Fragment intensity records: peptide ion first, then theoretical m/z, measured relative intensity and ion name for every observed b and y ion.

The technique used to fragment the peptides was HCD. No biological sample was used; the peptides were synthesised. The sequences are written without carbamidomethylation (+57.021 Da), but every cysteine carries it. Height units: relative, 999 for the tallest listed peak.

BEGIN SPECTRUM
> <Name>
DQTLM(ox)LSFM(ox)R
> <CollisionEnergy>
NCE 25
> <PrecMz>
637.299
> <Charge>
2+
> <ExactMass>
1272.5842
m/z | I | assignment
1099.480 | 27 | b9
1030.506 | 851 | y8
929.458 | 598 | y7
816.374 | 999 | y6
805.376 | 24 | b7
718.344 | 109 | b6
669.339 | 569 | y5
605.260 | 127 | b5
579.786 | 23 | y9++
556.255 | 753 | y4
515.757 | 275 | y8++
469.223 | 241 | y3
465.233 | 66 | y7++
458.225 | 126 | b4
408.691 | 97 | y6++
345.140 | 468 | b3
322.154 | 101 | y2
244.093 | 784 | b2
175.119 | 119 | y1
END SPECTRUM

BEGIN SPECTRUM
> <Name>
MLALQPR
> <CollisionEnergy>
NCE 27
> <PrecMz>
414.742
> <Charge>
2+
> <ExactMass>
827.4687
m/z | I | assignment
697.436 | 271 | y6
584.352 | 999 | y5
513.314 | 202 | y4
429.253 | 6 | b4
400.230 | 86 | y3
349.221 | 12 | y6++
316.169 | 77 | b3
292.679 | 3 | y5++
272.172 | 65 | y2
257.161 | 8 | y4++
245.132 | 171 | b2
175.119 | 12 | y1
END SPECTRUM

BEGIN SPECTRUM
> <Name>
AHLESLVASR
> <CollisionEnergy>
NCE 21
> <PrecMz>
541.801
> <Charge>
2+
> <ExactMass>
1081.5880
m/z | I | assignment
874.499 | 999 | y8
821.452 | 43 | b8
761.415 | 424 | y7
750.414 | 59 | b7
651.346 | 55 | b6
632.373 | 183 | y6
545.341 | 65 | y5
538.262 | 28 | b5
506.283 | 257 | y9++
451.230 | 125 | b4
432.257 | 89 | y4
333.188 | 69 | y3
322.187 | 349 | b3
262.151 | 29 | y2
209.103 | 797 | b2
175.119 | 8 | y1
END SPECTRUM

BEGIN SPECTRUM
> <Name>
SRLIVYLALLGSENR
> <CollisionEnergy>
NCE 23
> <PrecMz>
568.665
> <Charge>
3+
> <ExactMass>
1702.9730
m/z | I | assignment
1029.646 | 250 | b9
916.561 | 359 | b8
859.463 | 54 | y8
845.524 | 56 | b7
788.426 | 93 | y7
732.440 | 137 | b6
730.927 | 85 | y13++
675.342 | 296 | y6
571.868 | 75 | b10++
562.258 | 999 | y5
515.326 | 215 | b9++
505.237 | 126 | y4
458.784 | 369 | b8++
430.235 | 12 | y8++
423.266 | 82 | b7++
418.204 | 30 | y3
394.717 | 38 | y7++
366.724 | 29 | b6++
338.175 | 68 | y6++
289.162 | 43 | y2
244.140 | 9 | b2
175.119 | 9 | y1
END SPECTRUM

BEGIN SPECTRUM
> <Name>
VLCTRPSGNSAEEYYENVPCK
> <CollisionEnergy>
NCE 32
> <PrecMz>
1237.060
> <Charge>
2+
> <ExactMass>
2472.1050
m/z | I | assignment
1970.855 | 19 | b17
1856.812 | 14 | b16
1843.780 | 4 | y16
1727.769 | 10 | b15
1564.706 | 40 | b14
1401.643 | 50 | b13
1272.600 | 31 | b12
1201.519 | 5 | y9
1143.557 | 25 | b11
1130.984 | 5 | y19++
1072.520 | 27 | b10
1035.465 | 21 | b18++
985.931 | 7 | b17++
985.488 | 11 | b9
928.910 | 10 | b16++
909.413 | 19 | y7
864.388 | 6 | b15++
782.857 | 28 | b14++
746.350 | 27 | y6
701.325 | 54 | b13++
636.804 | 16 | b12++
630.339 | 60 | b5
617.308 | 40 | y5
572.282 | 4 | b11++
503.265 | 62 | y4
404.196 | 999 | y3
373.190 | 10 | b3
307.143 | 163 | y2
213.160 | 12 | b2
147.113 | 20 | y1
END SPECTRUM

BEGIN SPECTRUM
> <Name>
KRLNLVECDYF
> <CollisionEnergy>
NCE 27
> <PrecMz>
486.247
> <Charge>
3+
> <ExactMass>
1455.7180
m/z | I | assignment
1128.583 | 78 | b9
853.525 | 62 | b7
724.483 | 113 | b6
646.327 | 124 | b10++
625.414 | 51 | b5
564.795 | 999 | b9++
512.330 | 16 | b4
507.282 | 79 | b8++
427.266 | 99 | b7++
362.745 | 38 | b6++
329.150 | 53 | y2
285.203 | 5 | b2
166.086 | 666 | y1
END SPECTRUM

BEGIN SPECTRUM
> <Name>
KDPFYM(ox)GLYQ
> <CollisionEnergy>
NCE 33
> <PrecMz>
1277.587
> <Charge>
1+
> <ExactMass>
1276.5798
m/z | I | assignment
1131.518 | 441 | b9
1034.465 | 730 | y8
968.455 | 691 | b8
855.371 | 248 | b7
798.349 | 487 | b6
790.344 | 331 | y6
651.314 | 999 | b5
627.281 | 218 | y5
488.250 | 612 | b4
480.245 | 140 | y4
341.182 | 70 | b3
310.140 | 779 | y2
244.129 | 924 | b2
147.076 | 363 | y1
END SPECTRUM

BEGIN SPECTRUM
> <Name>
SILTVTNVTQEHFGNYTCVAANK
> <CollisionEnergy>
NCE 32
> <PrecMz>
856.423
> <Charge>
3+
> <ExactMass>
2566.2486
m/z | I | assignment
1381.632 | 221 | y12
1127.531 | 217 | y20++
1097.504 | 199 | y10
1077.008 | 286 | y19++
1027.473 | 424 | y18++
976.950 | 183 | y17++
415.255 | 221 | b4
403.230 | 486 | y4
332.193 | 243 | y3
314.207 | 199 | b3
261.156 | 213 | y2
201.123 | 999 | b2
147.113 | 237 | y1
END SPECTRUM

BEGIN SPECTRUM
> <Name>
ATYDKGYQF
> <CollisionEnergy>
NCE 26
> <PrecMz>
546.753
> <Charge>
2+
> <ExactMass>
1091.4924
m/z | I | assignment
1021.463 | 55 | y8
927.421 | 396 | b8
920.415 | 999 | y7
799.362 | 269 | b7
757.352 | 341 | y6
642.325 | 98 | y5
636.299 | 40 | b6
579.277 | 35 | b5
514.230 | 13 | y4
511.235 | 135 | y8++
464.214 | 219 | b8++
460.711 | 224 | y7++
457.208 | 14 | y3
451.182 | 63 | b4
400.185 | 26 | b7++
336.155 | 9 | b3
294.145 | 128 | y2
173.092 | 927 | b2
166.086 | 902 | y1
END SPECTRUM

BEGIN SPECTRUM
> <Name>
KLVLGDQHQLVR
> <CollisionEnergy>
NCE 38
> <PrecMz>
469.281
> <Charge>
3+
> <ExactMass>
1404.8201
m/z | I | assignment
1065.580 | 539 | y9
952.496 | 992 | y8
895.474 | 123 | y7
780.448 | 507 | y6
652.389 | 641 | y5
626.387 | 83 | b6
582.828 | 141 | y10++
533.294 | 545 | y9++
515.330 | 999 | y4
476.752 | 536 | y8++
448.241 | 113 | y7++
390.727 | 55 | y6++
387.271 | 596 | y3
341.255 | 95 | b3
326.698 | 350 | y5++
274.187 | 200 | y2
242.186 | 105 | b2
175.119 | 792 | y1
END SPECTRUM

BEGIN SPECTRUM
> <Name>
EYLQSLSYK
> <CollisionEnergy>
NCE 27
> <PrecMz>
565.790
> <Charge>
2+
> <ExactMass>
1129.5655
m/z | I | assignment
1001.530 | 42 | y8
838.467 | 653 | y7
725.383 | 766 | y6
597.324 | 999 | y5
534.256 | 7 | b4
510.292 | 153 | y4
501.269 | 43 | y8++
419.737 | 268 | y7++
406.197 | 31 | b3
397.208 | 309 | y3
363.195 | 52 | y6++
310.176 | 103 | y2
293.113 | 272 | b2
147.113 | 91 | y1
END SPECTRUM

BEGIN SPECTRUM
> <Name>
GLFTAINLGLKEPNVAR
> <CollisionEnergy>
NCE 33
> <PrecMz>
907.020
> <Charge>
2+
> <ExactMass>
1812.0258
m/z | I | assignment
1495.859 | 98 | y14
1394.811 | 203 | y13
1323.774 | 342 | y12
1257.720 | 68 | b12
1210.690 | 743 | y11
1096.647 | 382 | y10
983.563 | 999 | y9
926.542 | 164 | y8
887.499 | 15 | b9
830.477 | 63 | b8
821.967 | 98 | y15++
813.458 | 399 | y7
748.433 | 173 | y14++
717.393 | 27 | b7
697.909 | 92 | y13++
685.363 | 296 | y6
662.391 | 150 | y12++
605.849 | 181 | y11++
603.350 | 58 | b6
556.320 | 755 | y5
548.827 | 18 | y10++
492.285 | 20 | y9++
490.266 | 226 | b5
419.229 | 110 | b4
345.224 | 14 | y3
318.181 | 151 | b3
246.156 | 45 | y2
175.119 | 112 | y1
171.113 | 53 | b2
END SPECTRUM

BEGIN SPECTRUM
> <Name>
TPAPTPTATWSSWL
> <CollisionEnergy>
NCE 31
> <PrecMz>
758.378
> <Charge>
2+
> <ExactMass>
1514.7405
m/z | I | assignment
1198.574 | 526 | b12
1149.557 | 86 | y10
1111.542 | 173 | b11
1048.510 | 67 | y9
1024.510 | 312 | b10
838.430 | 999 | b9
779.372 | 50 | y6
737.383 | 682 | b8
678.325 | 65 | y5
666.346 | 207 | b7
565.298 | 132 | b6
468.245 | 568 | b5
405.213 | 122 | y3
367.198 | 234 | b4
318.181 | 948 | y2
270.145 | 392 | b3
199.108 | 330 | b2
132.102 | 93 | y1
END SPECTRUM